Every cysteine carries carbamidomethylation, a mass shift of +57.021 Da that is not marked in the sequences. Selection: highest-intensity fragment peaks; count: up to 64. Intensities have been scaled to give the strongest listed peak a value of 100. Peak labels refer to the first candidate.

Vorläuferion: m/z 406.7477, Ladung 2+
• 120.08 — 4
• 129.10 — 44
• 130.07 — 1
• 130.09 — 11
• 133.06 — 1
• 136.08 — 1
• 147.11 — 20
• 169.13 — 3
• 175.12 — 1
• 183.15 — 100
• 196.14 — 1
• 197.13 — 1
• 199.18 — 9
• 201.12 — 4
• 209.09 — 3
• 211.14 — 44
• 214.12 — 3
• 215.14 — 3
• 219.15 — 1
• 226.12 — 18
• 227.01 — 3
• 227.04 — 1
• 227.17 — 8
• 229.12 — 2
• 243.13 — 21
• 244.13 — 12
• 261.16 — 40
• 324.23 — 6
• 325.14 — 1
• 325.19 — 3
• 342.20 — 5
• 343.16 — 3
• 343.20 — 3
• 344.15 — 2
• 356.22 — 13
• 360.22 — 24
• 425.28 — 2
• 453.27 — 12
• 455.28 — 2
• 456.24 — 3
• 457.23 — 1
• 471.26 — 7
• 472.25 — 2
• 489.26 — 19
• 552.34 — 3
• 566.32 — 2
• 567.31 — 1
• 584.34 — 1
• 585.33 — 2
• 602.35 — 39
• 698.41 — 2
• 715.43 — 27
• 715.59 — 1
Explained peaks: 129.10 y1-H2O; 130.09 y1-NH3; 147.11 y1; 183.15 a2; 199.18 int LI-CO; 201.12 int EV-CO; 211.14 b2; 214.12 int VN; 215.14 int IE-CO; 227.17 int LI; 229.12 int EV; 243.13 int IE; 244.13 y2-NH3; 261.16 y2; 324.23 b3; 342.20 int IEV; 343.16 int EVN; 343.20 y3-NH3; 356.22 int LIE; 360.22 y3; 425.28 a4; 453.27 b4; 455.28 int LIEV; 456.24 int IEVN; 471.26 y4-H2O; 489.26 y4; 552.34 b5; 584.34 y5-H2O; 585.33 y5-NH3; 602.35 y5; 698.41 y6-NH3; 715.43 y6
Assignment: PLIEVNK
Confidence in the match: firm, 99%
Chemical formula: C37H65N9O11
Calculated mass: 811.4804 Da
Precursor mass error: +0.6 ppm
Bonds covered: 6 of 6
Neutral mass: 811.481 Da

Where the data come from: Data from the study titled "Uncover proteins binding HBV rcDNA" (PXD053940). The specimen is from Homo sapiens. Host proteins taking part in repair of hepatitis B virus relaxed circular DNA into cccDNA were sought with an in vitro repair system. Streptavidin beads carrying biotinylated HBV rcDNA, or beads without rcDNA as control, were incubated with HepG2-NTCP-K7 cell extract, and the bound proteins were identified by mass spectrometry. Recorded for this sample: strain: HepG2-NTCP-K7; material: cell extract; time: 5 min; extract: streptavidin bead pull-down, urea elution. Proteins were subjected to digestion with trypsin. Spectra were recorded on Orbitrap Exploris 480 using HCD fragmentation.